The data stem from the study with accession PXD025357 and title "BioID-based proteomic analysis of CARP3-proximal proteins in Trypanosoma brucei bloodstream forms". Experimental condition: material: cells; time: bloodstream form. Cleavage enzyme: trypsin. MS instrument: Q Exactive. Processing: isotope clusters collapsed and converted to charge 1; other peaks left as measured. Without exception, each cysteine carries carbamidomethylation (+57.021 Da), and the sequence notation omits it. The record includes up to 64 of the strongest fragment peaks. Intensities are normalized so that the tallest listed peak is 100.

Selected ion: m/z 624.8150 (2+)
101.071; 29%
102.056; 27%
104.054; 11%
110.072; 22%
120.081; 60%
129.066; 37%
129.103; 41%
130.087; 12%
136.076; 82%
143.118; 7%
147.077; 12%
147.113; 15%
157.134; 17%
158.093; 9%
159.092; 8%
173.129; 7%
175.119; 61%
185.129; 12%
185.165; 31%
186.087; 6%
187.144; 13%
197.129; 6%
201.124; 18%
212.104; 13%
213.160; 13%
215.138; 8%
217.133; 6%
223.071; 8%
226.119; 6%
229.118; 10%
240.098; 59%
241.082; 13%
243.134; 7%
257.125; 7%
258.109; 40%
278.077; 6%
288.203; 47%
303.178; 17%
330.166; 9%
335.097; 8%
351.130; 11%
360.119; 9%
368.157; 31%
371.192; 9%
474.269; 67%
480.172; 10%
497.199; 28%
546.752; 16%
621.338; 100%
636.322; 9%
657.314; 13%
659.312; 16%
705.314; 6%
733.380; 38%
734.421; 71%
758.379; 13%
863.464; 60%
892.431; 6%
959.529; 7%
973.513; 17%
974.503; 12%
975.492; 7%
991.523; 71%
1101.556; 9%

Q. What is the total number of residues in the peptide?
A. The peptide is 10 residues long.

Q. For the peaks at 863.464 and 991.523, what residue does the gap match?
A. The spacing of 128.059 matches glutamine (Q), whose residue mass is 128.059.

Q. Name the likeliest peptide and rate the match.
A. EQQELFGELR, 0.99

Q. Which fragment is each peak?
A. 175.119 [y1+] | 288.203 [y2+] | 474.269 [y4+] | 621.338 [y5+] | 734.421 [y6+] | 863.464 [y7+] | 991.523 [y8+] | 258.109 [b2+] | 158.093 [y1-NH3+] | 973.513 [y8-H2O+] | 974.503 [y8-NH3+] | 240.098 [b2-H2O+] | 241.082 [b2-NH3+] | 368.157 [b3-H2O+] | 497.199 [b4-H2O+] | 102.056 [a1+] | 215.138 [int. EL-CO] | 243.134 [int. EL] | 257.125 [int. QQ] | 371.192 [int. QEL] | 101.071 [imm Q] | 120.081 [imm F]

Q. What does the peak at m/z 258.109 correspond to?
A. The peak at m/z 258.109 is assigned to b2+, which represents the first 2 residues (EQ), charge 1+.

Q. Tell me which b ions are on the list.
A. b2.